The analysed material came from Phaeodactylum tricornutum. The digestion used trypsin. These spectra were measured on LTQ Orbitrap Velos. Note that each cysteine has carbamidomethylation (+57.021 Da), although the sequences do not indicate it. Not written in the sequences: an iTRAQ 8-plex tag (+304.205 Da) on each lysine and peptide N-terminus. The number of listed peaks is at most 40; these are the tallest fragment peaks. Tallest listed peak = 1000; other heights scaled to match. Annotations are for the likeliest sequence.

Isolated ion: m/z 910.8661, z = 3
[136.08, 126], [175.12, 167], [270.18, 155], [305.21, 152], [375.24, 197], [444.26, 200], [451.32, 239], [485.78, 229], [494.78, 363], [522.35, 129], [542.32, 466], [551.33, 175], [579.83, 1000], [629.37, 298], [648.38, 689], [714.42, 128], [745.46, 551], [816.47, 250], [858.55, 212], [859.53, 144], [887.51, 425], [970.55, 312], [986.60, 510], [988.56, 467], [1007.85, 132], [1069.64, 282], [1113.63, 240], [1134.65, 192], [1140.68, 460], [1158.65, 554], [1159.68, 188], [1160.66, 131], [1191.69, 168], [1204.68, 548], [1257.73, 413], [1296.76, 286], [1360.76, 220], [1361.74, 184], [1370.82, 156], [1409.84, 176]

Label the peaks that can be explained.
175.12 -> y1 +R | 375.24 -> y3 +SL | 745.46 -> y7 | 858.55 -> y8 +I | 986.60 -> y10 +GA | 1204.68 -> y12 +AM(ox) | 1360.76 -> y14 +GV | 648.38 -> b3 +ETL | 816.47 -> b5 +PA | 887.51 -> b6 +A | 988.56 -> b7 +T | 1158.65 -> b9 +IG | 1257.73 -> b10 +V | 1370.82 -> b11 +L | 1069.64 -> y11-CH4SO | 1140.68 -> y12-CH4SO | 1296.76 -> y14-CH4SO | 970.55 -> b7-H2O | 1409.84 -> b12-H2O | 305.21 -> whole tag

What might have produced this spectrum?
#1 ETLPAATIGVLGVAM(ox)GAIGTVLSLR 0.99